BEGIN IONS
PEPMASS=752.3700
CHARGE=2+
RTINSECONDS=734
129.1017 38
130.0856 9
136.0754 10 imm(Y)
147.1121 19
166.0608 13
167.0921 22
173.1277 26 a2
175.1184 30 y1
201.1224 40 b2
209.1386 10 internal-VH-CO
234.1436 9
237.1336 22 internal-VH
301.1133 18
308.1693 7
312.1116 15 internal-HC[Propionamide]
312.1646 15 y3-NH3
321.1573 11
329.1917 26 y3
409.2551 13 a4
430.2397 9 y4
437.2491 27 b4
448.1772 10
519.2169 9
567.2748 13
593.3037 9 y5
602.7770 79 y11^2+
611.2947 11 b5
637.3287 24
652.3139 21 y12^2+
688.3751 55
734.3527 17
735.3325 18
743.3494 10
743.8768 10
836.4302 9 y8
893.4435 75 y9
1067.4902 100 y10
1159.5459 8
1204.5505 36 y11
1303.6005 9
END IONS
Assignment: TVVHC[Propionamide]GGSVYTPGR, 0.90
Mods: propionamide on C5 | Elemental formula: C64H102N20O20S | Matched intensity: 64% | Cleavages seen: 9 of 13 | Order taken from the database: T1-V2, G7-V9, P12-G13

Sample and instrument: This one is from Arabidopsis thaliana. Recorded for this sample: material: anthers; time: flower stage 12-15; extract: immunoprecipitate. Peptides were generated by digestion with trypsin. Setup: LTQ, HCD.